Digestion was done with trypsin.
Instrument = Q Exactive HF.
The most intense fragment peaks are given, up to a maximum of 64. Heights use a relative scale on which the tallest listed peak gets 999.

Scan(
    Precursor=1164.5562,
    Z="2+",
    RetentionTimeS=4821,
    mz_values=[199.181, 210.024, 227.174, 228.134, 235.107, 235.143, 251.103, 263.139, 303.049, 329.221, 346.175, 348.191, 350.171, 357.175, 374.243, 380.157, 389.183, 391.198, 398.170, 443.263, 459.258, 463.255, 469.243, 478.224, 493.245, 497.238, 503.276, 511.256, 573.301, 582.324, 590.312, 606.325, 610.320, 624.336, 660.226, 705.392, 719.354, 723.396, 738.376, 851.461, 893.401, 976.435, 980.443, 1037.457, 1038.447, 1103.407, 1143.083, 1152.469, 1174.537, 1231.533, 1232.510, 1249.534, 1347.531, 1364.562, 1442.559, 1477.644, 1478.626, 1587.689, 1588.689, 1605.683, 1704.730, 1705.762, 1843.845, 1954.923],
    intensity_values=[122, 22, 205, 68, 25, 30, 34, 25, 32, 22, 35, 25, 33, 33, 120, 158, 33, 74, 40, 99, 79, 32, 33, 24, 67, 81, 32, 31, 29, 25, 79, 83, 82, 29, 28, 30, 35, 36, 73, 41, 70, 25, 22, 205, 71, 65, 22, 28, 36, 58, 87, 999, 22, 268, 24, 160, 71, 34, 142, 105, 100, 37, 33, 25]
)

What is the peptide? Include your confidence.
#1 IIFSYVQLDPDGSC[Propionamide]ESENIK, 0.90

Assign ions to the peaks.
199.181 [a2] | 227.174 [b2] | 228.134 [internal VQ] | 235.107 [internal FS] | 235.143 [internal YV-CO] | 251.103 [internal SY] | 263.139 [internal YV] | 348.191 [internal IFS] | 350.171 [internal SYV] | 357.175 [internal QLD] | 374.243 [b3] | 380.157 [internal FSY-H2O] | 391.198 [internal YVQ] | 398.170 [internal FSY] | 443.263 [b4-H2O] | 478.224 [internal SYVQ] | 497.238 [internal FSYV] | 503.276 [y4] | 511.256 [internal IFSY] | 590.312 [y5] | 606.325 [b5-H2O] | 624.336 [b5] | 660.226 [internal PDGSC[Propionamide]E] | 705.392 [b6-H2O] | 719.354 [y6] | 723.396 [b6] | 851.461 [b7] | 893.401 [y7] | 980.443 [y8] | 1037.457 [y9] | 1152.469 [y10] | 1231.533 [y11-H2O] | 1232.510 [y11-NH3] | 1249.534 [y11] | 1347.531 [y12-NH3] | 1364.562 [y12] | 1477.644 [y13] | 1587.689 [y14-H2O] | 1588.689 [y14-NH3] | 1605.683 [y14]

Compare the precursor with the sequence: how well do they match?
A theoretical m/z of 1164.5568 puts the error at -0.6 ppm.

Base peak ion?
m/z 1249.534 corresponds to y11, i.e. the last 11 residues (PDGSCESENIK), charge 1+.

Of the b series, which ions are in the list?
b2, b3, b5, b6 and b7.

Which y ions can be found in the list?
y4, y5, y6, y7, y8, y9, y10, y11, y12, y13 and y14.